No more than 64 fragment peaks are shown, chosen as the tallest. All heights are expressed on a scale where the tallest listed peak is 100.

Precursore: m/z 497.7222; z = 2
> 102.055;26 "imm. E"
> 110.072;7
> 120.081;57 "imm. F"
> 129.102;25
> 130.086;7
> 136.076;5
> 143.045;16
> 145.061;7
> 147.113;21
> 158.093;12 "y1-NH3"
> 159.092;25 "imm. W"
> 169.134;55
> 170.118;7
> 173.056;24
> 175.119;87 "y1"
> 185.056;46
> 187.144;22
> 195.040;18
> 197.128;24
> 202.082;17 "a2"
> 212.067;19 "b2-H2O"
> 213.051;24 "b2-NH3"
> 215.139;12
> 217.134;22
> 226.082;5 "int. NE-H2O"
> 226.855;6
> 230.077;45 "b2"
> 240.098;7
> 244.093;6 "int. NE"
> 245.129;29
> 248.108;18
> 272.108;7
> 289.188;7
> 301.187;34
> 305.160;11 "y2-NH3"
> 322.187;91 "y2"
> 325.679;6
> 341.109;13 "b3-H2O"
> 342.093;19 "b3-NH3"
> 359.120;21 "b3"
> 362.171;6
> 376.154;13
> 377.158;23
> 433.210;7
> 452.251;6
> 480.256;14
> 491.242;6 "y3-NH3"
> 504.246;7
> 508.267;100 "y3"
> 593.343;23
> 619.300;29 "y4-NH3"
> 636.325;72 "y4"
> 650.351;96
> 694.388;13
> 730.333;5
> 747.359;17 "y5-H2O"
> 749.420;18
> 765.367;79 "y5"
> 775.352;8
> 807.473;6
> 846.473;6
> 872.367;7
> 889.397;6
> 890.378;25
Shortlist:
- DNEQWFR	99%
Modified residues: none
Calculated monoisotopic mass: 993.4304 Da
Intensity explained: 52%
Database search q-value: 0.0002
Order not fixed by the main ion series: D1-N2

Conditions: Taxon: Mus musculus. Conditions of this sample: strain: NIH3T3; material: cell lysate; extract: biotinylated 20(S)-hydroxycholesterol probe pulldown. Proteins were digested with trypsin. Precursor fragmentation: HCD.